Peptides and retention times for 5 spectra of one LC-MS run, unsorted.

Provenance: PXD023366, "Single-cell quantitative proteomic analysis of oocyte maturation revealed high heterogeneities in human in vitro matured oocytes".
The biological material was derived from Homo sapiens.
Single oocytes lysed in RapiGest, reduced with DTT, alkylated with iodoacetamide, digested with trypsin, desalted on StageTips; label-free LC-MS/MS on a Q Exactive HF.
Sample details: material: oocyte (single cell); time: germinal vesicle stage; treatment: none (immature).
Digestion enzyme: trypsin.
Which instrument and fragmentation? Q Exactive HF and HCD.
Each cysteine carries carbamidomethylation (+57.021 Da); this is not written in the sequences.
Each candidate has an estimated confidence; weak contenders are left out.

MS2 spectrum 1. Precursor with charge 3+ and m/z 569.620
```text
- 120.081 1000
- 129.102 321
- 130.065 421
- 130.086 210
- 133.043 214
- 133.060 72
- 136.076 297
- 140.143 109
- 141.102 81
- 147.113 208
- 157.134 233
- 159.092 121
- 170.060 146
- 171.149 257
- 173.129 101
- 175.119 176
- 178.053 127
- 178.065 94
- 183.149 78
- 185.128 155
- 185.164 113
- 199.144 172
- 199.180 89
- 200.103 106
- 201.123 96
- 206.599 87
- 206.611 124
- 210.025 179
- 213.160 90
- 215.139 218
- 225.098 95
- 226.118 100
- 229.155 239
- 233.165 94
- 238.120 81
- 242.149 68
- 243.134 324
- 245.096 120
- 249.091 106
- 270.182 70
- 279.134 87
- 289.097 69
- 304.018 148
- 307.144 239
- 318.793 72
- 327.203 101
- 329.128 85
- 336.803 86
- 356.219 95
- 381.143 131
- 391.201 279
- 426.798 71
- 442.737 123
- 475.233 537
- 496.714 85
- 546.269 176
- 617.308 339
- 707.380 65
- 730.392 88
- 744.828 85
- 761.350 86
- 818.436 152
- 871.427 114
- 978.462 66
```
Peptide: LELWFCQLAAPACK (prob. 99%)
Peak assignments:
120.081 → F immonium
129.102 → y1-H2O
130.086 → y1-NH3
133.043 → C(cam) immonium
147.113 → y1
159.092 → W immonium
215.139 → a2
238.120 → y4^2
243.134 → b2
307.144 → y2
329.128 → int. PAC
356.219 → b3
475.233 → y4
546.269 → y5
617.308 → y6
730.392 → y7
tR = 71.4 min

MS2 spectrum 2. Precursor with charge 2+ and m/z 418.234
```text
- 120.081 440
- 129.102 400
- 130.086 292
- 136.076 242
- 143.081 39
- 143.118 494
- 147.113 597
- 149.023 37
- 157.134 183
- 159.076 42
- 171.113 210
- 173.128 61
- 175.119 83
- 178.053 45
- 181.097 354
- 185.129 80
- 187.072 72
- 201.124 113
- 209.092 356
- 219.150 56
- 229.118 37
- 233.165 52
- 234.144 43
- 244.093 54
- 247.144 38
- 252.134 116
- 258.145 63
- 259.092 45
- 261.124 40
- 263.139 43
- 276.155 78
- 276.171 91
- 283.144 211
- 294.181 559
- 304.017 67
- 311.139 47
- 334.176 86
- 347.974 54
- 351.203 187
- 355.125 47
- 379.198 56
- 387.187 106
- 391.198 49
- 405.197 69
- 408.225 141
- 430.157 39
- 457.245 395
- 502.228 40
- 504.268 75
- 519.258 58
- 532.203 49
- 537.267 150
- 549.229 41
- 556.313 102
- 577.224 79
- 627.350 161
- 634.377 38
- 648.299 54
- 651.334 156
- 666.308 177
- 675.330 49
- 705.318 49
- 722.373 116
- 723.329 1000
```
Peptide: LAFVEEK (prob. 99%)
Peak assignments:
120.081 → F immonium
129.102 → y1-H2O
130.086 → y1-NH3
147.113 → y1
157.134 → a2
185.129 → b2
258.145 → y2-H2O
276.155 → y2
387.187 → y3-H2O
405.197 → y3
504.268 → y4
651.334 → y5
722.373 → y6
tR = 17.2 min

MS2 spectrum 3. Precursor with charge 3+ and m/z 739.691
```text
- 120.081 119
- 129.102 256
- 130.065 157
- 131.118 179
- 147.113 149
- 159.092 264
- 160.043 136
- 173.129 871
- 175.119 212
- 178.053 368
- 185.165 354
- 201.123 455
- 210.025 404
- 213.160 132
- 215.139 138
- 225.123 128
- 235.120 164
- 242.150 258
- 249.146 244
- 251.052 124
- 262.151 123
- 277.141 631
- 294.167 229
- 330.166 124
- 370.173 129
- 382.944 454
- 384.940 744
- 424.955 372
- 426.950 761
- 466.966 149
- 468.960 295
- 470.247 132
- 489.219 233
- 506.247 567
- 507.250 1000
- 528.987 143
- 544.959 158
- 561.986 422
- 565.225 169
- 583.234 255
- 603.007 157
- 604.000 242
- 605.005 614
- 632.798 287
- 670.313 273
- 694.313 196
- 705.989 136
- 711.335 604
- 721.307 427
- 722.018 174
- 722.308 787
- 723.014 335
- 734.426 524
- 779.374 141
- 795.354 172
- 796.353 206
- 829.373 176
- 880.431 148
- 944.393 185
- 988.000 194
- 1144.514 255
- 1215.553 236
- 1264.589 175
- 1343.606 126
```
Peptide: SLEASTATLQASLDACQAHSR (prob. 99%)
Peak assignments:
173.129 → a2
175.119 → y1
201.123 → b2
262.151 → y2
330.166 → b3
470.247 → y4
779.374 → y14^2
829.373 → y7
944.393 → y8
1144.514 → y10
1215.553 → y11
1343.606 → y12
tR = 35.4 min

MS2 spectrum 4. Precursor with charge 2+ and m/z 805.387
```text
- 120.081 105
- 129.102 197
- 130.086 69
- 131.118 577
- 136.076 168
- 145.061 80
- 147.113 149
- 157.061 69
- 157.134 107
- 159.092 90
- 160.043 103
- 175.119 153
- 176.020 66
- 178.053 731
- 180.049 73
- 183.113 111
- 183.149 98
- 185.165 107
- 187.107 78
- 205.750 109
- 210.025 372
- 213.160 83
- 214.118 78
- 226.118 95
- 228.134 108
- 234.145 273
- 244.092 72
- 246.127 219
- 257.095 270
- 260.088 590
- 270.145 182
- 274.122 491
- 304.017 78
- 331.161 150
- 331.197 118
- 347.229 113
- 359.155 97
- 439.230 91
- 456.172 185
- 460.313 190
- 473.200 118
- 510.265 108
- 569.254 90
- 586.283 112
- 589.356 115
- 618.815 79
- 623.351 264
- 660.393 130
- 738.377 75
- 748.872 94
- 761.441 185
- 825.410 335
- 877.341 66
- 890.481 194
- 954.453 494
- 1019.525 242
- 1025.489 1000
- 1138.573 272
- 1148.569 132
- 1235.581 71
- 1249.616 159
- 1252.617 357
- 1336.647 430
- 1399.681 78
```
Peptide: LCSTEEETAELLSK (prob. 99%)
Peak assignments:
129.102 → y1-H2O
130.086 → y1-NH3
147.113 → y1
234.145 → y2
246.127 → a2
274.122 → b2
347.229 → y3
460.313 → y4
510.265 → y9^2
589.356 → y5
660.393 → y6
761.441 → y7
890.481 → y8
1019.525 → y9
1148.569 → y10
1249.616 → y11
1336.647 → y12
tR = 36.0 min

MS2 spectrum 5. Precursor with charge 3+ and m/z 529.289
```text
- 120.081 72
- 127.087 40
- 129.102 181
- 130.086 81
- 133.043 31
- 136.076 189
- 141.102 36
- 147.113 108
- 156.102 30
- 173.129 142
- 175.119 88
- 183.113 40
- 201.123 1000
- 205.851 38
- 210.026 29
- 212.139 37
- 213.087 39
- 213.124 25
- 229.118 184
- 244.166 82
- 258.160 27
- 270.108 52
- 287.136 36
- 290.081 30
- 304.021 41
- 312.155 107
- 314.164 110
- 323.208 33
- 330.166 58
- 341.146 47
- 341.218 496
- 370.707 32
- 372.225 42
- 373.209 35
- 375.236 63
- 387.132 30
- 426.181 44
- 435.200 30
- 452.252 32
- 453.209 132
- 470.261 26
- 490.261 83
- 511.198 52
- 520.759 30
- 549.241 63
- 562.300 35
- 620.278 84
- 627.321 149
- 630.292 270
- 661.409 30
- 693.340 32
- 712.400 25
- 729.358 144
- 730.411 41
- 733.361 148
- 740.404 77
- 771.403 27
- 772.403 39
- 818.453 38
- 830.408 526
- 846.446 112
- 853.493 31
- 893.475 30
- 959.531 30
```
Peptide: RYNDALLIHDTVR (prob. 99%)
Peak assignments:
136.076 → Y immonium
175.119 → y1
314.164 → y5^2
370.707 → y6^2
375.236 → y3
453.209 → int. HDTV
490.261 → y4
549.241 → b4
620.278 → b5
627.321 → y5
733.361 → b6
740.404 → y6
818.453 → a7
846.446 → b7
853.493 → y7
959.531 → b8
Probably co-isolated: DITVCEPPK, charge 2, m/z 529.77; its peaks: y1 147.113, b2 229.118, y2 244.166, b3 330.166, y3 341.218, y4 470.261, y5 630.292, y6 729.358, y7 830.408
tR = 17.7 min